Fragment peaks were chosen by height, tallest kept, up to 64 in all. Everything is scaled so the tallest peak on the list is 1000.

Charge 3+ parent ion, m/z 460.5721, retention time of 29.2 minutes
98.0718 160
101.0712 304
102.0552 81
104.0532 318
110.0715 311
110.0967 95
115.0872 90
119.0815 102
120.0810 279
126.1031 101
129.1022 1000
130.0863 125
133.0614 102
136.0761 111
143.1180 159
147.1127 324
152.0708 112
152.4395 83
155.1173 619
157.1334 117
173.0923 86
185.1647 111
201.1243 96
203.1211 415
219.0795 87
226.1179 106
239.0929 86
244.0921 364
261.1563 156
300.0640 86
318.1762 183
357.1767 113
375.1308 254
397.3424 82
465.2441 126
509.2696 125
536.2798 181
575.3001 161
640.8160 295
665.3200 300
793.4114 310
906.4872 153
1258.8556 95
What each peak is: 101.0712 is imm(Q), 102.0552 is imm(E), 104.0532 is imm(M), 120.0810 is imm(F), 129.1022 is y1-H2O, 130.0863 is y1-NH3, 147.1127 is y1, 203.1211 is a2, 244.0921 is int DQ, 261.1563 is y2, 318.1762 is y3, 357.1767 is int DQL, 375.1308 is int MDQ, 465.2441 is y4, 509.2696 is y9-NH3++, 536.2798 is y5, 575.3001 is y10++, 640.8160 is y11++, 665.3200 is y6, 793.4114 is y7, 906.4872 is y8
Proposed peptide: VMDQLKEAFGNK
Conf.: firm
Chemical formula: C60H98N16O19S | Theoretical neutral mass: 1378.6915 Da | Intensity explained: 65% | Bonds covered: 10 of 11 | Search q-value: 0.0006

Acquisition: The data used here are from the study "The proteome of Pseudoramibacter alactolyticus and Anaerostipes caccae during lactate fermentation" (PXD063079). The study's record names Anaerostipes caccae and Pseudoramibacter alactolyticus. Proteomics of the chain-elongating bacteria Pseudoramibacter alactolyticus and Anaerostipes caccae grown on lactate with added acetate. For P. alactolyticus, the effect of leaving out acetate on the soluble proteome was also tested by comparing cultures grown on lactate with and without acetate. The digest was prepared with trypsin. Mass spectrometer Q Exactive, fragmentation HCD.